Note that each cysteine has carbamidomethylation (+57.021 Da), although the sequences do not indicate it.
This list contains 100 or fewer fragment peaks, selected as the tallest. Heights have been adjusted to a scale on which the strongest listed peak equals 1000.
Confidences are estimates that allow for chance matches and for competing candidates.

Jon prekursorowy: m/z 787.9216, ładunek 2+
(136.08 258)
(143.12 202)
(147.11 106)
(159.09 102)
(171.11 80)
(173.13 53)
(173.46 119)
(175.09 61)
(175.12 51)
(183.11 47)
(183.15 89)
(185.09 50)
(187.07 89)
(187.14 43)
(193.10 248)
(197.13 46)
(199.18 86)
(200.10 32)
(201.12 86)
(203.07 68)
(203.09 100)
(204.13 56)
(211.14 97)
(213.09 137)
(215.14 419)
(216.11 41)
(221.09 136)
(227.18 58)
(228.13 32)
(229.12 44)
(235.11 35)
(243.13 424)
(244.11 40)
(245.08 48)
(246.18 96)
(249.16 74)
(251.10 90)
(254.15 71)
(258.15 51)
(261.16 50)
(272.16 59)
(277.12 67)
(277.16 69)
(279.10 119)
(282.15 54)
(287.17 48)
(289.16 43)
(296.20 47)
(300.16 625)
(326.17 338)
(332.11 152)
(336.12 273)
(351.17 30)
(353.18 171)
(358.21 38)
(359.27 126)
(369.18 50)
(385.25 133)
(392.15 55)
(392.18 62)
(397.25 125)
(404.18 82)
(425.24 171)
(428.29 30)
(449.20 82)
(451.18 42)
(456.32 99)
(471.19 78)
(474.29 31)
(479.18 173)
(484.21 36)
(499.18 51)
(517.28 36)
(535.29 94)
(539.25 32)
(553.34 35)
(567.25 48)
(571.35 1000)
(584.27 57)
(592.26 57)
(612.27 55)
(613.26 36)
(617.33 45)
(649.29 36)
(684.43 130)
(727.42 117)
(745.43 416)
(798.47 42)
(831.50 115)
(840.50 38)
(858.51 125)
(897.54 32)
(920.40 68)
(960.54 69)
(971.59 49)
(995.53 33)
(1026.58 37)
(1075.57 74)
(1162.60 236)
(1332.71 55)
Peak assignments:
y_1 147.11
y_2 246.18
y_3 359.27
y_4 474.29
y_5 571.35
y_6 684.43
y_7 831.50
y_8 960.54
y_9 1075.57
y_10 1162.60
y_12 1332.71
b_2 243.13
b_3 300.16
y_5-H2O 553.34
b_3-H2O 282.15
a_2 215.14
a_3 272.16
int(GIS) 258.15
int(IPD) 326.17
int(SDE) 332.11
int(FIP) 358.21
int(DEF) 392.15
int(PDLV) 425.24
int(SDEF) 479.18
Likeliest peptide: IEGISDEFIPDLVK, firm
PTMs: none
Error: +3.0 ppm
Explained intensity: 43%
Bonds covered: 12 of 13
From protein: Pyridoxal-phosphate dependent protein (srpG2, D5RAF5)
Taxon: Fusobacterium nucleatum
Neutral mass: 1573.829 Da
Residues whose order the peaks leave open: I1-E2

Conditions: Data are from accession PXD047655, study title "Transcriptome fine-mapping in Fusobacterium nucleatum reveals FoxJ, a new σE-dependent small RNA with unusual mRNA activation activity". The material is from Fusobacterium nucleatum subsp. nucleatum ATCC 23726. Sample details: strain: ATCC 23726; material: cells; genome: NZ_CP028109.1. The digest was prepared with trypsin. Spectra were recorded on Orbitrap Fusion using HCD fragmentation.